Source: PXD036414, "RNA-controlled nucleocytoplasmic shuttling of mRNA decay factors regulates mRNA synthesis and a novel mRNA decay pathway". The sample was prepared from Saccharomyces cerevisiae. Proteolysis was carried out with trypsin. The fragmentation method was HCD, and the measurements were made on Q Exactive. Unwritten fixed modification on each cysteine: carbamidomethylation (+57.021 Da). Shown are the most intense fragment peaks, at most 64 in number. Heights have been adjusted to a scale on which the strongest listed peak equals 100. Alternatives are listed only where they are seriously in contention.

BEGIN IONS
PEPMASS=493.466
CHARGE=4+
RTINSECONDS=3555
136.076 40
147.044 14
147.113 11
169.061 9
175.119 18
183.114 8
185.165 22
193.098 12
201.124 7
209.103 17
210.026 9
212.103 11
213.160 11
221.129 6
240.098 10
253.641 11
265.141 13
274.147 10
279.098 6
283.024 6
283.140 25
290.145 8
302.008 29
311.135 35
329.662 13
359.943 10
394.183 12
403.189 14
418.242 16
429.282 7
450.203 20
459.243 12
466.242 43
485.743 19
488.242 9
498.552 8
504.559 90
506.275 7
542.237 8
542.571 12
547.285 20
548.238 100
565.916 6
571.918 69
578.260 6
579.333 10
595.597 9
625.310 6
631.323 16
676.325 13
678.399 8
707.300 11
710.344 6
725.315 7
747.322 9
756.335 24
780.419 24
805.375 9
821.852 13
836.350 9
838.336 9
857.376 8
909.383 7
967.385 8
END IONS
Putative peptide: EGAAMYREEEEEEKDR
Conf.: almost certain
Share of listed intensity explained: 56%
Protein: RNA polymerase-associated protein LEO1 (LEO1, P38439)
Species: Saccharomyces cerevisiae
Neutral mass: 1969.835 Da
Stretches of unproven order: E1-G2, R7-E10
Explained peaks: 136.076 (imm Y), 169.061 (b2-H2O), 175.119 (y1), 240.098 (b3-H2O), 265.141 (y4-H2O 2+), 274.147 (y4 2+), 290.145 (y2), 311.135 (b4-H2O), 329.662 (y5-H2O 2+), 394.183 (y6-H2O 2+), 403.189 (y6 2+), 418.242 (y3), 450.203 (y10 3+), 504.559 (y11 3+), 547.285 (y4), 548.238 (y12 3+), 571.918 (y13 3+), 578.260 (int(YREE)), 595.597 (y14 3+), 676.325 (y5), 747.322 (y11-H2O 2+), 756.335 (y11 2+), 805.375 (y6), 821.852 (y12 2+), 857.376 (y13 2+)